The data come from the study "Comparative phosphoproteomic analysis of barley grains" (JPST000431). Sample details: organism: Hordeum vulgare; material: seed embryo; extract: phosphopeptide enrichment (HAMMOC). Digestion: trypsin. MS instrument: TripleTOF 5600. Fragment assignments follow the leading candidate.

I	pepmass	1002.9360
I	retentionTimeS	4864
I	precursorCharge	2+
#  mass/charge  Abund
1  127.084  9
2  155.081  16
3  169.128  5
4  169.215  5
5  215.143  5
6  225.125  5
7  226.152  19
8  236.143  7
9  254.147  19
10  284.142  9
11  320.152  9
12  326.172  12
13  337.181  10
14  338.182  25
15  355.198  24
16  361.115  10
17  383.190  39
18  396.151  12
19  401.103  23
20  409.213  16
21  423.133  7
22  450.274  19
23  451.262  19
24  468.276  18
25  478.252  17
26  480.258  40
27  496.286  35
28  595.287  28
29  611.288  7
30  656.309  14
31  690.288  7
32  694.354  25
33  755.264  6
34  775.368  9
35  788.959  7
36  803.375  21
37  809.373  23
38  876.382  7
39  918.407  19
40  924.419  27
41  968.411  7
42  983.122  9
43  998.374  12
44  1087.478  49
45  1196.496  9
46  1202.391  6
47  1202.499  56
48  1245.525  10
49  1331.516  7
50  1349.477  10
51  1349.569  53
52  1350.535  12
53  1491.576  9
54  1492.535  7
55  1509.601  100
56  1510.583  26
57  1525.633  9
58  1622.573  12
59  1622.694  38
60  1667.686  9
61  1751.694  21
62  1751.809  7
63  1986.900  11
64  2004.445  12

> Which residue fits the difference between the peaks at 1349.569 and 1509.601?
The two peaks differ by 160.032; this matches cysteine (C) with carbamidomethylation, residue mass 160.031.

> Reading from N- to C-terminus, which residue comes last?
Arginine (R).

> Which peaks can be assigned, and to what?
338.18 -> y2 +YR, 409.21 -> y3 +A, 480.26 -> y4 +A, 595.29 -> y5 +D, 694.35 -> y6 +V, 809.37 -> y7 +D, 924.42 -> y8 +D, 1087.48 -> y9 +Y, 1202.50 -> y10 +D, 1349.57 -> y11 +F, 1509.60 -> y12 +C(+57.02), 1622.69 -> y13 +I, 1751.69 -> y14 +E, 155.08 -> b2 +GP, 254.15 -> b3 +V, 383.19 -> b4 +E, 496.29 -> b5 +I, 656.31 -> b6 +C(+57.02), 803.38 -> b7 +F, 918.41 -> b8 +D, 1196.50 -> b10 +YD, 1525.63 -> b13 +DVD, 1667.69 -> b15 +AA, 1491.58 -> y12-H2O, 236.14 -> b3-H2O, 226.15 -> a3, 355.20 -> a4, 326.17 -> int PVE, 423.13 -> int C(+57.02)FD

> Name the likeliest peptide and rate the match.
GPVEIC(+57.02)FDYDDVDAAYR
Est. probability: 0.99